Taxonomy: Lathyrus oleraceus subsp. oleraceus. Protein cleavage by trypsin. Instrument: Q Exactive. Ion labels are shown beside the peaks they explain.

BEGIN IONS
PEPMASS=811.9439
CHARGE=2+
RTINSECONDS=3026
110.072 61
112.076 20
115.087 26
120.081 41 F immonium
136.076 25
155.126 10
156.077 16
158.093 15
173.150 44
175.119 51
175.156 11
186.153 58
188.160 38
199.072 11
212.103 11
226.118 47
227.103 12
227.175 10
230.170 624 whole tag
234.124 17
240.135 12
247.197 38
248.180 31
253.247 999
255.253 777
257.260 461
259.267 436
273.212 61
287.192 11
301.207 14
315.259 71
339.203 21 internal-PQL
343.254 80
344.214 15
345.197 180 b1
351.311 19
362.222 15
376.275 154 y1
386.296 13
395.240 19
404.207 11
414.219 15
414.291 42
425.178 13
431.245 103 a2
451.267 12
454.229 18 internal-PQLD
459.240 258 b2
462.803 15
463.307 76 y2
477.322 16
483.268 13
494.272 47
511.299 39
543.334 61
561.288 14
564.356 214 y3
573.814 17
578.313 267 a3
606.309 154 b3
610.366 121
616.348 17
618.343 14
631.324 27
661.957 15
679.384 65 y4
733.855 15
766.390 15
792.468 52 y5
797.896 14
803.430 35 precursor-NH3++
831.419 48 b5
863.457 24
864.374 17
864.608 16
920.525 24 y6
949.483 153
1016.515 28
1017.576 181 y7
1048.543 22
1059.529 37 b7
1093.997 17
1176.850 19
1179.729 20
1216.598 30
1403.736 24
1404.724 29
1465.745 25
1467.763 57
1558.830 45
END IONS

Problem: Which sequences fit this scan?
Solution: [+229.1629]-DNFPQLDTSK[+229.1629], probability 99%

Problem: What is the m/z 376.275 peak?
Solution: At m/z 376.275: y1, corresponding to the last residue (K), charge 1+.

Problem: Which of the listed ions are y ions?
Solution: y1, y2, y3, y4, y5, y6 and y7.